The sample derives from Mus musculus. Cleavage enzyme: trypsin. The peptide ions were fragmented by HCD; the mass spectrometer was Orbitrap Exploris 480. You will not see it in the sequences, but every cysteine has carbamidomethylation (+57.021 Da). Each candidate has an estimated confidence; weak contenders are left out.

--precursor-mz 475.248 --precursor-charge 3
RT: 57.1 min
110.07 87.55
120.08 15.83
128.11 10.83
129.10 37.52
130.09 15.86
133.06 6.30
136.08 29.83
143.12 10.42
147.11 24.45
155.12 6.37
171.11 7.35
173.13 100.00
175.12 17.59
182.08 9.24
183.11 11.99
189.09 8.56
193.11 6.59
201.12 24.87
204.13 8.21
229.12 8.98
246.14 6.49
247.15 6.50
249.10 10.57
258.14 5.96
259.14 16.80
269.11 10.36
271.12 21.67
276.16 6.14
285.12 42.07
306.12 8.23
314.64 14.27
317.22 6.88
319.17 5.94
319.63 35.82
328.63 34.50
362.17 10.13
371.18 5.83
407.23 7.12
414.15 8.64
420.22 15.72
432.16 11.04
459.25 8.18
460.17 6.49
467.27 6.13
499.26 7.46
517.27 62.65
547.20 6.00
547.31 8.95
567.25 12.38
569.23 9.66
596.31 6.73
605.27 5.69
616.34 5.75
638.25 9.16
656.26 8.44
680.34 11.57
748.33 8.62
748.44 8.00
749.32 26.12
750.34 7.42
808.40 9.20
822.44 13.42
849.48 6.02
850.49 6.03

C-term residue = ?
Arginine, i.e. R.

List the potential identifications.
VNHSELQVPTSGR
Chance of being right: 0.99
Close rivals: none close

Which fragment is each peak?
110.07 Imm-H | 175.12 y(1) | 259.14 y(5)^2 | 319.17 y(3) | 420.22 y(4) | 499.26 y(5)-H2O | 517.27 y(5) | 567.25 b(5) | 616.34 y(6) | 680.34 b(6) | 808.40 b(7)